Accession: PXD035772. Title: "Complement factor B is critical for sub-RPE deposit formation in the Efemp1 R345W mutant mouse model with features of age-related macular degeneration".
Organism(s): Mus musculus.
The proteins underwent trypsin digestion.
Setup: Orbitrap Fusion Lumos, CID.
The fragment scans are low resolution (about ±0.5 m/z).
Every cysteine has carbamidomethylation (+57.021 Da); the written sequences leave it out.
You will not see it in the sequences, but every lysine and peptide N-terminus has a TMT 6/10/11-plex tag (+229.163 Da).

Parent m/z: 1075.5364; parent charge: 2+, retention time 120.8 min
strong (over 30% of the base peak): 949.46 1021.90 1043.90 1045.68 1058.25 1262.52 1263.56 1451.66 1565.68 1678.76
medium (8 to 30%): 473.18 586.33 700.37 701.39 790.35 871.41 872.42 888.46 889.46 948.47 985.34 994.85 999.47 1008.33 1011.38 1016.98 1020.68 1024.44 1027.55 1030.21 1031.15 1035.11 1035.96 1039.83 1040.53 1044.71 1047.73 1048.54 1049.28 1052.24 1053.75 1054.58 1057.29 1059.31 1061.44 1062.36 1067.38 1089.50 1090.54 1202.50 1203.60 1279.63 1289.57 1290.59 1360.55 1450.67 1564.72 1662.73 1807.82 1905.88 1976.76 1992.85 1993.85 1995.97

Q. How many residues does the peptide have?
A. Length: 17 residues.

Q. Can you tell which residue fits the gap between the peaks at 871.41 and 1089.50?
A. The spacing of 218.09 matches tryptophan (W) with dioxidation, whose residue mass is 218.07.

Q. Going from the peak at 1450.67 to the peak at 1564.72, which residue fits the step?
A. The spacing comes out at 114.05. That corresponds to asparagine (N), residue mass 114.04.

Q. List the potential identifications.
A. NEINGNW[Dioxidation]ISASTINEAR, 0.90

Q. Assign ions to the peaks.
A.
mz,ion
473.18,b2
948.47,y9
1202.50,b8
1564.72,y14
1203.60,b8 13C
700.37,b4
871.41,b6
586.33,b3
1450.67,y13
790.35,y7
872.42,b6 13C
1290.59,b9 13C
1061.44,y10 or a7
1289.57,b9
1360.55,b10
1279.63,y11
1089.50,b7
701.39,b4 13C

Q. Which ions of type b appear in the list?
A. b2, b3, b4, b6, b7, b8, b9 and b10.

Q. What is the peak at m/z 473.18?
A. m/z 473.18 is labelled b2, which refers to the first 2 residues (NE), charge 1+.

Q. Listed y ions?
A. y7, y9, y11, y13 and y14.

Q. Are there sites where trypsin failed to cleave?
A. There are none.